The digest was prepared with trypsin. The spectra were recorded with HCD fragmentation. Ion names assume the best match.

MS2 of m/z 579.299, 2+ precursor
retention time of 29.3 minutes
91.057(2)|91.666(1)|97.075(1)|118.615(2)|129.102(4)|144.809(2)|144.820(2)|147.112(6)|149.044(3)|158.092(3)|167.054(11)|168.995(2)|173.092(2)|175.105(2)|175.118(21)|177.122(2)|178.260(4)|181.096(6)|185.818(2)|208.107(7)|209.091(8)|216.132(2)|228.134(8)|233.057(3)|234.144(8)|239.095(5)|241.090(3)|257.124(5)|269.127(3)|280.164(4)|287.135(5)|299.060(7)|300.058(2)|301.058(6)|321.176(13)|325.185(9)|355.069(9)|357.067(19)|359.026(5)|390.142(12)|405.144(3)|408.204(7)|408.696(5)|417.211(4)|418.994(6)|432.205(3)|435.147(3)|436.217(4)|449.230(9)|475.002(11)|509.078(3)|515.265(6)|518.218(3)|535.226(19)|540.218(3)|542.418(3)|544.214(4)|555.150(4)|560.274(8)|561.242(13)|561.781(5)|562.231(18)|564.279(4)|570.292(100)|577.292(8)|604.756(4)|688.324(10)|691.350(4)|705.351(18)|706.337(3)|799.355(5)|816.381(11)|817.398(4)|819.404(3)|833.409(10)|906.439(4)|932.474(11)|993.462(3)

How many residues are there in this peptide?
The peptide has 10 residues.

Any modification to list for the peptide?
No, none.

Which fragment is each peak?
y(1) 147.112, y(2) 234.144, y(3) 321.176, y(4) 449.230, y(5) 577.292, y(6) 705.351, y(7) 833.409, y(7)(2+) 417.211, y(8) 932.474, y(9)(2+) 515.265, b(3) 325.185, y(1)-H2O 129.102, y(2)-H2O 216.132, y(4)-NH3 432.205, y(5)-NH3 560.274, y(6)-NH3 688.324, y(7)-NH3 816.381, y(7)-H2O(2+) 408.204, y(7)-NH3(2+) 408.696, b(2)-H2O 208.107, b(2)-NH3 209.091, b(4)-NH3 436.217, b(5)-NH3 564.279, b(6)-H2O 691.350, b(7)-H2O 819.404, b(8)-H2O 906.439, b(9)-H2O 993.462, p-H2O(2+) 570.292, VQ internal 228.134, QQ internal 257.124

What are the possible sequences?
{"QPVQQQQSSK": "confident, 99%"}